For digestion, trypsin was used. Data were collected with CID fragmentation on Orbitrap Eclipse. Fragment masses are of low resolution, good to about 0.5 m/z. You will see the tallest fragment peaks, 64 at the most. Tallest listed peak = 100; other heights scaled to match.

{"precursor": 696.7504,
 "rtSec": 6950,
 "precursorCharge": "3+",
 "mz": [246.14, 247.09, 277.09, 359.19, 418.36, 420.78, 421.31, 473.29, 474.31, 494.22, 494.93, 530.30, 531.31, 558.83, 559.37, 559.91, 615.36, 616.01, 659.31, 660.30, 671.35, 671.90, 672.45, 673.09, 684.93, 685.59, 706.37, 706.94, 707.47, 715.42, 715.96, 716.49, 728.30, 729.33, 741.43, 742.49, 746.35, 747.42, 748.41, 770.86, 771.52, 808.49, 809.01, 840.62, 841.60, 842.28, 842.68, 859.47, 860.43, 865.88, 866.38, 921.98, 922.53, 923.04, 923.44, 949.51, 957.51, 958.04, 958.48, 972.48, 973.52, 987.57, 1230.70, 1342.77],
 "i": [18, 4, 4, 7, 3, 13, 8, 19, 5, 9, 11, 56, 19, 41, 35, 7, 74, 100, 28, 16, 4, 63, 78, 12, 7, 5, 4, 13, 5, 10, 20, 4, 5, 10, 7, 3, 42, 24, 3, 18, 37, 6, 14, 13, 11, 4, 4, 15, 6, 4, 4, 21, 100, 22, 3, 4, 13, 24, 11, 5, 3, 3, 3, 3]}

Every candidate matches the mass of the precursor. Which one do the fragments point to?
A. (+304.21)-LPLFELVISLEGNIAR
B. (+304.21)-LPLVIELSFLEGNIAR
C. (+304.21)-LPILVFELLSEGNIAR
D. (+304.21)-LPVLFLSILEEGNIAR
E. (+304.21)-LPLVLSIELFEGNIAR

(+304.21)-LPILVFELLSEGNIAR, option C. Matched b and y ions per candidate: 8 for A, 8 for B, 13 for C, 7 for D and 7 for E.

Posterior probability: 99%
Ion assignments: y2 246.14, y3 359.19, b1 418.36, b5(2+) 420.78, y4 473.29, y4+i 474.31, y5 530.30, y5+i 531.31, b7(2+) 558.83, b8(2+) 615.36, y6 659.31, y6+i 660.30, b9(2+) 671.90, b10-H2O(2+) or b10-NH3(2+) 706.94, b10(2+) 715.42, y7-H2O 728.30, y7-NH3 729.33, b4 741.43, b4+i 742.49, y7 746.35, y7+i 747.42, b12(2+) 808.49, b5 840.62, y8 859.47, y8+i 860.43, b14(2+) 922.53, b15(2+) 958.04, y9 972.48, y9+i 973.52, b6 987.57, y11-H2O 1230.70, b9 1342.77